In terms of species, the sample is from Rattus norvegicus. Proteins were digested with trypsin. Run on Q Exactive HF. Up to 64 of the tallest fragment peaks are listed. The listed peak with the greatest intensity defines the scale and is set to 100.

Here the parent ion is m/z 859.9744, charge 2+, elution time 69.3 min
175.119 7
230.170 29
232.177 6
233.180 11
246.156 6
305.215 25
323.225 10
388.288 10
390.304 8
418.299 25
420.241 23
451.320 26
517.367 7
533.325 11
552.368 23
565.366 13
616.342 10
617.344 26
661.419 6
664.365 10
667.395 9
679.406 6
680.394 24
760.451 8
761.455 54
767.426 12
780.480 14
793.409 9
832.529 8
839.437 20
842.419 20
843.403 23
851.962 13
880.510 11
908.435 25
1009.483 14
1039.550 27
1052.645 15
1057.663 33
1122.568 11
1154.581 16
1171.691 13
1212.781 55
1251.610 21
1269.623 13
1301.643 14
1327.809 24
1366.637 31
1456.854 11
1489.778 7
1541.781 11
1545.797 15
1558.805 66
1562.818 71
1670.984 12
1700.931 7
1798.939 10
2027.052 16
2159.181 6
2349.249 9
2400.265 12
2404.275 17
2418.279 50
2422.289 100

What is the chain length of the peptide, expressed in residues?
It contains 9 residues.

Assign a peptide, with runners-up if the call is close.
(+304.21)-LFDSIC(+57.02)NNK(+304.21), probability 99%

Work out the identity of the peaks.
305.215: intact tag; 390.304: a1; 418.299: b1; 451.320: y1; 565.366: b2; 679.406: y3; 680.394: b3; 767.426: b4; 839.437: y4; 880.510: b5; 1039.550: y6; 1154.581: b7; 1251.610: b8-NH3; 1301.643: y8